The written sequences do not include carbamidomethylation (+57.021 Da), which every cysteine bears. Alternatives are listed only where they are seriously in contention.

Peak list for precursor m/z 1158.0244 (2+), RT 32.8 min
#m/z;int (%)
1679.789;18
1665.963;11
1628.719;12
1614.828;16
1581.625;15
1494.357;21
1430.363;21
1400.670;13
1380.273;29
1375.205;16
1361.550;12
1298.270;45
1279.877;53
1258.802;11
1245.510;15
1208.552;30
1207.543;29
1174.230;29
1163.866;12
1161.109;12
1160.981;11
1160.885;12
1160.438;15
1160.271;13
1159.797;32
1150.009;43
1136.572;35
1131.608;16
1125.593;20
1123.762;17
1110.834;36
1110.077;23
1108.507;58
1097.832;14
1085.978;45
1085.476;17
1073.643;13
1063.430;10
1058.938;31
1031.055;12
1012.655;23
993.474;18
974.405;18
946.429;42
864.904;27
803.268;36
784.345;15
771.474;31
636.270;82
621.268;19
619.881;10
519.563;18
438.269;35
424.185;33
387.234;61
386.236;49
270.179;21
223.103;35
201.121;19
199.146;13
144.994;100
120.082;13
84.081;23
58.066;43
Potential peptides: {"VVAVNDPFIDPEYMVYMFK with a calcium ion in place of two protons (+37.947 Da) (unlocalised)": 0.30}
Neutral mass: 2314.034 Da
Explained peaks:
  84.08 immonium K-17
  120.08 immonium F
  199.15 b2
  270.18 b3
  636.27 b6
  993.47 b9
  1058.94 y17^2
  1108.51 b10
  1207.54 y9
  1208.55 y9 M+1
  1628.72 b14
  1679.79 y13

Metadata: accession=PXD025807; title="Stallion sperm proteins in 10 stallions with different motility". The origin of the sample is Equus caballus. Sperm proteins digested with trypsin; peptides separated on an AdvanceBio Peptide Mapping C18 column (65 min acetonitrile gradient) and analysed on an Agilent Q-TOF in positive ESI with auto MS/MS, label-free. The digestion used trypsin. Dissociation method: CID.